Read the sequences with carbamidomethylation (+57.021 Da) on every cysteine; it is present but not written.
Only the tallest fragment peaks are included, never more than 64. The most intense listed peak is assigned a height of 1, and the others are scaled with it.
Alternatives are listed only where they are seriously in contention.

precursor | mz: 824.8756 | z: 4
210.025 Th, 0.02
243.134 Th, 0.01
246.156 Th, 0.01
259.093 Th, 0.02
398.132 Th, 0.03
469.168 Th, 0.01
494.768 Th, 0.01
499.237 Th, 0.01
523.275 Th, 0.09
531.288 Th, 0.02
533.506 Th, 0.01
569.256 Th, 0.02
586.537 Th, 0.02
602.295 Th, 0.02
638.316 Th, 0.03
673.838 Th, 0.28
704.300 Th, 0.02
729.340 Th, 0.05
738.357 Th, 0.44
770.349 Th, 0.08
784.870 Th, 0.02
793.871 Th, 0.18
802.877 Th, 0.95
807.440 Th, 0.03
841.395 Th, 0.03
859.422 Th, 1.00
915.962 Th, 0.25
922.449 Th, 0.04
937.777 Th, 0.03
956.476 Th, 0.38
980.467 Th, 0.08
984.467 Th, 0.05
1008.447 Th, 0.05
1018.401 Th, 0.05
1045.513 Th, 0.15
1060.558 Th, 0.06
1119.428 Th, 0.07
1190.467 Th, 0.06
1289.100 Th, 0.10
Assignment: EGDGGAPHGEETAEELLEEATEGTAEGEGIRR
Reliability: 0.90
PTMs: none
Formula: C133H210N40O58
Precursor mass error: +0.6 ppm
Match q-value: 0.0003
Protein: Uncharacterized protein (BN1205_031080, B9QN82)
Species: Toxoplasma gondii
Precursor neutral mass: 3295.473 Da
Order not fixed by the main ion series: E1-E15, T21-E22, T24-R32
Ion assignments:
mz,ion
859.422,y16 2+
802.877,y15 2+
738.357,y14 2+
673.838,y13 2+
915.962,y17 2+
793.871,y15-H2O 2+
523.275,y10 2+
1119.428,b12-H2O
1190.467,b13-H2O
638.316,y12 2+
398.132,b5-H2O
259.093,int EE
469.168,b6-H2O
494.768,y9 2+
243.134,int EL

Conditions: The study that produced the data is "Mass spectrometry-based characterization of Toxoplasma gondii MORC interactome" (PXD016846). Species in the dataset: Toxoplasma gondii RH and Toxoplasma gondii PRU. Recorded for this sample: genotype: HA-Flag-tagged MORC, ku80 knockout; material: parasite cell extract, affinity purified eluate gel band; treatment: anti-FLAG pull-down of MORC. The protease here was trypsin.